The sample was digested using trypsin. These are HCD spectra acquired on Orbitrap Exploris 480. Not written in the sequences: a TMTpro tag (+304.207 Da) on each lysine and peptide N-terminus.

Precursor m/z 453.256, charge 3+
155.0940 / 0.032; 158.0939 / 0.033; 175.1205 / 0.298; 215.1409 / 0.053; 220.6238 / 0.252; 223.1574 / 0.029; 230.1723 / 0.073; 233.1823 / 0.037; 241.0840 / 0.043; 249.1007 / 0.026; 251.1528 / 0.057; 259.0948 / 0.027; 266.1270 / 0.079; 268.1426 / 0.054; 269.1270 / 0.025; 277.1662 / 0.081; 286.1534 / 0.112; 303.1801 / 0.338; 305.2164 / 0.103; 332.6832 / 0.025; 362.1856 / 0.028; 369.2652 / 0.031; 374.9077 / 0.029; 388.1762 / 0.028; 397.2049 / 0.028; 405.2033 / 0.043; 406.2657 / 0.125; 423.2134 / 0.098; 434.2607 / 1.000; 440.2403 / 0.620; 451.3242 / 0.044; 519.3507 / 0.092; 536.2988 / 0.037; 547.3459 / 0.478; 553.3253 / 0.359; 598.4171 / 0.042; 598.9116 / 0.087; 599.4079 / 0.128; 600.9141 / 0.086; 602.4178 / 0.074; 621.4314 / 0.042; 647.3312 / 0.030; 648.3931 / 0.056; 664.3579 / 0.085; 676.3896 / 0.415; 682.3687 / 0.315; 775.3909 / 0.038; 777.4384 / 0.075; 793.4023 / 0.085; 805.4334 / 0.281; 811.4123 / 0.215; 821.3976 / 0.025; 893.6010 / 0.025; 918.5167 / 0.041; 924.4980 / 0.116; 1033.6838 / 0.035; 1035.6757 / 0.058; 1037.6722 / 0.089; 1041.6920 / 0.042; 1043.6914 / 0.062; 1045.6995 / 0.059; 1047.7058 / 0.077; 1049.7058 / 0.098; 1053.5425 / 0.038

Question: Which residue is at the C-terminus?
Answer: Arginine, symbol R.

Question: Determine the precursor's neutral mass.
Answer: Subtract 1.00728 from the m/z and multiply the result by 3: 1356.746 Da.

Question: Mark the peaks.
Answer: {"158.0939": "y1-NH3", "175.1205": "y1", "220.6238": "y3^2+", "223.1574": "int(LH-CO)", "241.0840": "int(EE-H2O)", "251.1528": "int(LH)", "259.0948": "int(EE)", "266.1270": "int(HQ)", "277.1662": "y4^2+", "286.1534": "y2-NH3", "303.1801": "y2", "305.2164": "cleaved tag", "332.6832": "y5-H2O^2+", "397.2049": "y6-H2O^2+", "406.2657": "a1", "423.2134": "y3-NH3", "434.2607": "b1", "440.2403": "y3", "519.3507": "a2", "536.2988": "y4-NH3", "547.3459": "b2", "553.3253": "y4", "648.3931": "a3", "664.3579": "y5-H2O", "676.3896": "b3", "682.3687": "y5", "777.4384": "a4", "793.4023": "y6-H2O", "805.4334": "b4", "811.4123": "y6", "918.5167": "b5", "924.4980": "y7"}

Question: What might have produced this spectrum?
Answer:
- EIEELHQR [0.99]